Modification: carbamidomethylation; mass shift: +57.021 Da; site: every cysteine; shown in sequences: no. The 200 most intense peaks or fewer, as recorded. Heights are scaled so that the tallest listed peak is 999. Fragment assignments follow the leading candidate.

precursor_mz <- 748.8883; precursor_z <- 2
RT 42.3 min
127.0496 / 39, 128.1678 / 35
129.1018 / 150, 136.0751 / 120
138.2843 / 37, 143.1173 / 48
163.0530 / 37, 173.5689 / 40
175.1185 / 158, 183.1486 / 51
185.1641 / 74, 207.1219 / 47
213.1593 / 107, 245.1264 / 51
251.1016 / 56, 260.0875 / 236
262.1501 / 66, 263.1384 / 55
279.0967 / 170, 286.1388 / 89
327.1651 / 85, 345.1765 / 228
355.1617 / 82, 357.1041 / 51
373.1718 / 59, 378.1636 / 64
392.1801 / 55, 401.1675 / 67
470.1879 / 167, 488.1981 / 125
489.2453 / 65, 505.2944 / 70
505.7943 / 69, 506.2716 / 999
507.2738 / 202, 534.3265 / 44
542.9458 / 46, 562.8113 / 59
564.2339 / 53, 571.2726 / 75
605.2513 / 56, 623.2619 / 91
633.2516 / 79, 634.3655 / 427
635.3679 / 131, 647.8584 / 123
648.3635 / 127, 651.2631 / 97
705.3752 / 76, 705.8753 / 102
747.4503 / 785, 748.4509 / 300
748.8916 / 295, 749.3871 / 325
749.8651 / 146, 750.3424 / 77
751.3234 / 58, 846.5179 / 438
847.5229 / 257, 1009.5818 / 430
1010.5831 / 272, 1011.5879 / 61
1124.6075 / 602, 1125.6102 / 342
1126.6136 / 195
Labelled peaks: y1+ +R (175.1185); y2+ +S (262.1501); y4+ +PF (506.2716); y5+ +K (634.3655); y7+ +VL (846.5179); y8+ +Y (1009.5818); y8++ (505.2944); y9+ +D (1124.6075); y9++ (562.8113); y11++ +GI (647.8584); y12++ +N(deam) (705.3752); b3+ +SN(deam)G (260.0875); b4+ +I (373.1718); b5+ +D (488.1981); b6+ +Y (651.2631); y2-NH3+ (245.1264); y4-NH3+ (489.2453); b4-H2O+ (355.1617); b5-H2O+ (470.1879); b6-H2O+ (633.2516); a4+ (345.1765); a6+ (623.2619); p++ (748.8916); internal VL-CO (185.1641); internal VL (213.1593); internal DY-CO (251.1016); internal YV (263.1384); internal DY (279.0967); internal N(deam)GI (286.1388); internal DYV (378.1636); internal IDY (392.1801); internal N(deam)GID (401.1675); imm Y (136.0751); y8++ iso1 (505.7943); y4+ iso1 (507.2738); y5+ iso1 (635.3679); y11++ iso1 (648.3635); y12++ iso1 (705.8753); p++ iso1 (749.3871); y7+ iso1 (847.5229); y8+ iso1 (1010.5831); y8+ iso2 (1011.5879); y9+ iso1 (1125.6102); y9+ iso2 (1126.6136)
Candidate peptides:
1. SN(deam)GIDYVLKPFSR	99%
PTMs: deamidation on N2; Theoretical neutral mass: 1495.7671 Da; Cleavages seen: 10 of 12; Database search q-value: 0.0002; Organism: Flavobacterium johnsoniae; Neutral mass: 1495.762 Da

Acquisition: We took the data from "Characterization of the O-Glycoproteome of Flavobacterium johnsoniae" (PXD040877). Organism(s): Flavobacterium johnsoniae UW101. Experimental condition: strain: UW101; extract: SDS-PAGE gel bands, trypsin digest. Digestion was done with trypsin. MS used: Orbitrap Fusion Lumos.